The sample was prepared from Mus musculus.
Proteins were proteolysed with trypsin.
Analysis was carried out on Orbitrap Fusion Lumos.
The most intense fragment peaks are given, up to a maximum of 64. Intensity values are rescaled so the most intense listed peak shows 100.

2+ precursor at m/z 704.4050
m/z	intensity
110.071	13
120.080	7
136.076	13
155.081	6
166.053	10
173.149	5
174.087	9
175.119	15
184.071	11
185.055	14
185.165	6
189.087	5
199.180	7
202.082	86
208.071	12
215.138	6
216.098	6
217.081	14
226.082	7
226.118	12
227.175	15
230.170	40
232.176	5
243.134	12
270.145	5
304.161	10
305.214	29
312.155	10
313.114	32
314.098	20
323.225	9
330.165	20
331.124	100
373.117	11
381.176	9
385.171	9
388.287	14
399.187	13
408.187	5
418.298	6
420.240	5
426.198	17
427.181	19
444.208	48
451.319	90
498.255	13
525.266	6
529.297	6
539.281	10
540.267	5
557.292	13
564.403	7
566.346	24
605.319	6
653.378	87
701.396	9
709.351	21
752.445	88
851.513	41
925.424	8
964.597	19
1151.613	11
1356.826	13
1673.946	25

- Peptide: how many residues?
  It has 10 residues.

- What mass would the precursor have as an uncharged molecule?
  That works out to 1406.795 Da: (m/z − 1.00728) × 2.

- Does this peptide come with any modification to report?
  Yes. To be listed: a TMTpro tag on K10.

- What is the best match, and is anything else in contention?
  * NSELLVVSDK(+304.21): 0.99

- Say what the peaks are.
  m/z 174.087: a2
m/z 184.071: b2-18
m/z 185.055: b2-17
m/z 189.087: internal-SE-28
m/z 199.180: internal-LL-28
m/z 202.082: b2
m/z 215.138: internal-EL-28
m/z 217.081: internal-SE
m/z 227.175: internal-LL
m/z 243.134: internal-EL
m/z 305.214: tag ion
m/z 312.155: internal-SEL-18
m/z 313.114: b3-18
m/z 314.098: b3-17
m/z 330.165: internal-SEL
m/z 331.124: b3
m/z 426.198: b4-18
m/z 427.181: b4-17
m/z 444.208: b4
m/z 451.319: y1
m/z 529.297: a5
m/z 539.281: b5-18
m/z 540.267: b5-17
m/z 557.292: b5
m/z 566.346: y2
m/z 653.378: y3
m/z 752.445: y4
m/z 851.513: y5
m/z 964.597: y6